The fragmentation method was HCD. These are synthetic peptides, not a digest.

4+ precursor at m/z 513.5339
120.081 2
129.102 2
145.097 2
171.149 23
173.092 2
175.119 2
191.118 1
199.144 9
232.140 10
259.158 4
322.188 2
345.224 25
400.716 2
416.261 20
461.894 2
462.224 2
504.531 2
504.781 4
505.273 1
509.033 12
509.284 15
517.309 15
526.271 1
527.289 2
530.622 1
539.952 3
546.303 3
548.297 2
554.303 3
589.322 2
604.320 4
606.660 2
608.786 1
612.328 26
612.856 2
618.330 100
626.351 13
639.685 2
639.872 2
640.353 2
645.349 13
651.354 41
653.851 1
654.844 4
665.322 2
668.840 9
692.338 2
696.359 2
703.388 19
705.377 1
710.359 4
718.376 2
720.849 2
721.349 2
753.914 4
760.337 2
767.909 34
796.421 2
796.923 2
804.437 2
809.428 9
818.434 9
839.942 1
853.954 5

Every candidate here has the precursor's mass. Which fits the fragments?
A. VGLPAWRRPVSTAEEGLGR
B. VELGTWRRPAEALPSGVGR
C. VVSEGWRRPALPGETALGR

Answer: C
Looking at matched b and y ions, we get 7 for A, 6 for B and 17 for C.

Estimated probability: 0.99
Peak identities: 145.097: int(TA-CO); 171.149: a2+; 173.092: int(TA); 175.119: y1+; 199.144: b2+; 232.140: y2+; 259.158: y5++; 345.224: y3+; 400.716: y8++; 416.261: y4+; 509.033: precursor-H2O++++; 509.284: precursor-H2O++++ iso1; 517.309: y5+; 546.303: y15+++; 589.322: y16+++; 618.330: y17+++; 626.351: b11++; 651.354: y18+++; 703.388: b13++; 767.909: b14++; 809.428: b15-H2O++; 818.434: b15++; 853.954: b16++